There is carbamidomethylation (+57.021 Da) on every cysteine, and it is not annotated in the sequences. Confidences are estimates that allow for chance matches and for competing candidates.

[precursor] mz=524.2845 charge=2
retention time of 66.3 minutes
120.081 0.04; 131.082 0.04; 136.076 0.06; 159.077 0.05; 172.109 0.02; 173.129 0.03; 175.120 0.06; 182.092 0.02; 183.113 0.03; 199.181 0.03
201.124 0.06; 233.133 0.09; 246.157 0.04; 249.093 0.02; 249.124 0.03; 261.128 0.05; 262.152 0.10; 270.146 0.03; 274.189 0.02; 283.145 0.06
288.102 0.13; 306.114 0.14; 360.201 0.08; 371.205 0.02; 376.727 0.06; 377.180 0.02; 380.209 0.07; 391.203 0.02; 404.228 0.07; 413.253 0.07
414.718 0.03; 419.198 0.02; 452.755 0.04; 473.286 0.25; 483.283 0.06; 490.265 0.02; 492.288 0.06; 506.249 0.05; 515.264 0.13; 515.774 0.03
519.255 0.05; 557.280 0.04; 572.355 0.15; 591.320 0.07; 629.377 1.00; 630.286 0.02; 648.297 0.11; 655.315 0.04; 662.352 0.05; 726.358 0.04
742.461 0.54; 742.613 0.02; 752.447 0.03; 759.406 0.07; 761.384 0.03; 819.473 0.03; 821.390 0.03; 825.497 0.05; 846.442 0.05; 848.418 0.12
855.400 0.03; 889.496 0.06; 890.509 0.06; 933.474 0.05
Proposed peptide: GTM(ox)LGVLNAR, 0.99
Modifications: oxidation on M3
Elemental formula: C43H78N14O14S
Mass error: +0.2 ppm
Cleavages seen: 8 of 9
Precursor neutral mass: 1046.554 Da
Order taken from the database: G1-T2
Fragment ions:
ion	m/z
y6	629.377
y7	742.461
y4	473.286
y5	572.355
b3	306.114
b3-H2O	288.102
internal-M(ox)L-CO	233.133
y3	360.201
y1	175.120
prec-CH4SO++	492.288
y8	889.496
b2	159.077
y8-CH4SO	825.497
internal-M(ox)L	261.128
y2	246.157
b6-H2O	557.280
a2	131.082
prec-NH3++	515.774
a4	391.203
internal-TM(ox)	249.093
b4	419.198

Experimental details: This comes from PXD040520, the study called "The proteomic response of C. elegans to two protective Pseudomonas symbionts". organism=Caenorhabditis elegans. Sample conditions: material: whole body; genotype: wild type; treatment: Escherichia coli OP50 (control); time: 12 h post L4 (young adult); medium: peptone-free medium plates. The enzyme used for digestion was trypsin. Recorded with HCD fragmentation (instrument: Orbitrap Fusion Lumos).